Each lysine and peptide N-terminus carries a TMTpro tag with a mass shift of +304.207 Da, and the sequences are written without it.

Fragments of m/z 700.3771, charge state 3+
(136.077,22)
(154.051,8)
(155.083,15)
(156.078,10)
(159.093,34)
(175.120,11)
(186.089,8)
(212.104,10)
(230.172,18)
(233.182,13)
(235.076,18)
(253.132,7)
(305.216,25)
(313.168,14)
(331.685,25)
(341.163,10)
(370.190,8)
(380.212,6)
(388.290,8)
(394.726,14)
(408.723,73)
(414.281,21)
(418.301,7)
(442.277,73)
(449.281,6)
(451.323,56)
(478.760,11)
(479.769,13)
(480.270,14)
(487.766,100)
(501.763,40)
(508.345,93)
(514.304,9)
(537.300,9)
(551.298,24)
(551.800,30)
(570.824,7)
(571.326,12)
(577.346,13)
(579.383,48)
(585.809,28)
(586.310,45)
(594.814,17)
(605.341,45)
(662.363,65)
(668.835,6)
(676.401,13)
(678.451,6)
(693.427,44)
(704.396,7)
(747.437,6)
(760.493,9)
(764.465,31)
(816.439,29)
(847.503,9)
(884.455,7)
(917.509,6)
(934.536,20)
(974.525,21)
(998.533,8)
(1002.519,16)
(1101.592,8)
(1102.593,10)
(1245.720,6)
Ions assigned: 451.323 y1 | 508.345 y2 | 579.383 y3 | 693.427 y4 | 764.465 y5 | 998.533 y7 | 442.277 b1 | 605.341 b2 | 662.363 b3 | 331.685 b3^2 | 380.212 b4^2 | 816.439 b5 | 408.723 b5^2 | 1002.519 b6 | 501.763 b6^2 | 1101.592 b7 | 551.298 b7^2 | 594.814 b8^2 | 676.401 y4-NH3 | 747.437 y5-NH3 | 847.503 y6-CH4SO | 934.536 y7-CH4SO | 585.809 b8-H2O^2 | 414.281 a1 | 577.346 a2 | 974.525 a6 | 155.083 internal-GP | 186.089 internal-AN | 212.104 internal-GPG | 235.076 internal-SM(ox) | 341.163 internal-PGW | 136.077 Imm-Y | 159.093 Imm-W | 305.216 cleaved tag | 551.800 b7^2 iso1 | 1102.593 b7 iso1
ID: HYGPGWVSM(ox)ANAGK, probability 99%
Modifications: oxidation on M9 | Calculated mass: 2098.0915 Da | Precursor mass error: +8.5 ppm | Matched intensity: 72% | Bond coverage: 13 of 13 | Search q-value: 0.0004 | Protein: Peptidyl-prolyl cis-trans isomerase B (Ppib, P24369)

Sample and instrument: Species: Mus musculus. Conditions of this sample: run type: fraction series; material: hippocampus; fraction: 7. Enzyme used for proteolysis: trypsin. Instrument: Orbitrap Exploris 480, HCD.